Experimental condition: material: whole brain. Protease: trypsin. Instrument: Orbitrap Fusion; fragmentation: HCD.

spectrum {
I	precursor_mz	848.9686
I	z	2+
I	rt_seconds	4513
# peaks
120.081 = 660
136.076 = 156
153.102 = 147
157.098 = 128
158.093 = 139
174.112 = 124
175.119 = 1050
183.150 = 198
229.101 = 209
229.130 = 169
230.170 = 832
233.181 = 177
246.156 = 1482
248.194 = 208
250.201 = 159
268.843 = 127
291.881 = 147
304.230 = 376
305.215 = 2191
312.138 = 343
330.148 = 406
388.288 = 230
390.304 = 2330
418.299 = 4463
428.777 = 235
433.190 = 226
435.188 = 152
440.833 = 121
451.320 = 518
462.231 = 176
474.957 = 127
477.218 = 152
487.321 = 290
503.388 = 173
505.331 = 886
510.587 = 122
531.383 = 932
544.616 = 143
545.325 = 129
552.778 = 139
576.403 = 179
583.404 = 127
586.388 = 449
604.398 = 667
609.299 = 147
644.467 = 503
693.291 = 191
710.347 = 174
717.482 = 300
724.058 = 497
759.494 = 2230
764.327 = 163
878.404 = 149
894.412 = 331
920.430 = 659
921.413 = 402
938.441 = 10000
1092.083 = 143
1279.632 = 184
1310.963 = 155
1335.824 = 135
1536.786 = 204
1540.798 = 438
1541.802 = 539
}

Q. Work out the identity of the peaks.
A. immonium F 120.081, y1-NH3+ 158.093, y1+ 175.119, int(PM) 229.101, y2-NH3+ 229.130, y2+ 246.156, whole tag 305.215, int(PMT-H2O) 312.138, int(PMT) 330.148, a1+ 390.304, b1+ 418.299, int(FSEA) 435.188, y4+ 462.231, int(PMTF) 477.218, a2+ 503.388, b2+ 531.383, y5+ 609.299, b3+ 644.467, int(PMTFSE) 693.291, y6+ 710.347, b4+ 759.494, y8-H2O+ 920.430, y8-NH3+ 921.413, y8+ 938.441, y11+ 1279.632

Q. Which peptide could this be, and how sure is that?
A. [TMTpro]-IILDPMTFSEAR
Probability correct: 99%

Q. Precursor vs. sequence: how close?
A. The m/z should be 848.9668 in theory, so the error is +2.1 ppm.

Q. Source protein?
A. Catenin alpha-2 (Ctnna2, A0ABK0LFY4), residues 300 to 311; it is shared, with other genes numbering 1.